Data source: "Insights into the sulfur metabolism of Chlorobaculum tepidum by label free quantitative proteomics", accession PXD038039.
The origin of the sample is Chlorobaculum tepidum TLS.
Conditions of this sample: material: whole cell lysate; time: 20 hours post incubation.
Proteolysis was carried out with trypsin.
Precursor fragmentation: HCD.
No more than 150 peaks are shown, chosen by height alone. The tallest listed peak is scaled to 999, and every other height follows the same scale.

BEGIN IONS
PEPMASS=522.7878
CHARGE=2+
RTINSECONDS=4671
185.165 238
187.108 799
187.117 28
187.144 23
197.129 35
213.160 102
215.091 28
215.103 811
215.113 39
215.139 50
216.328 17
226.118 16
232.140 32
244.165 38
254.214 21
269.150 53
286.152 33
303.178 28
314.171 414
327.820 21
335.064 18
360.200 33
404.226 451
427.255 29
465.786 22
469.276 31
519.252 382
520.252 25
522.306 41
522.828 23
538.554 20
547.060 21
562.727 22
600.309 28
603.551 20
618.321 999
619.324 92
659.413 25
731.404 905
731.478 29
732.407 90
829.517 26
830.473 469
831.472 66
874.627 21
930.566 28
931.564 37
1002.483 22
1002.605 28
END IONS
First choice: DVVIVDTAGR
Posterior probability: 0.50
Lower-ranked matches: DVVLVDTAGR (confidence 0.50)
Measured neutral mass: 1043.561 Da
Peak annotations, taking the likeliest candidate:
internal VI-CO 185.165
a2 187.108
internal VI 213.160
b2 215.103
y2-NH3 215.113
y2 232.140
y3-NH3 286.152
y3 303.178
b3 314.171
y4 404.226
b4 427.255
y5 519.252
y5 13C 520.252
y6-H2O 600.309
y6 618.321
y6 13C 619.324
y7 731.404
y7 13C 732.407
y8 830.473
y8 13C 831.472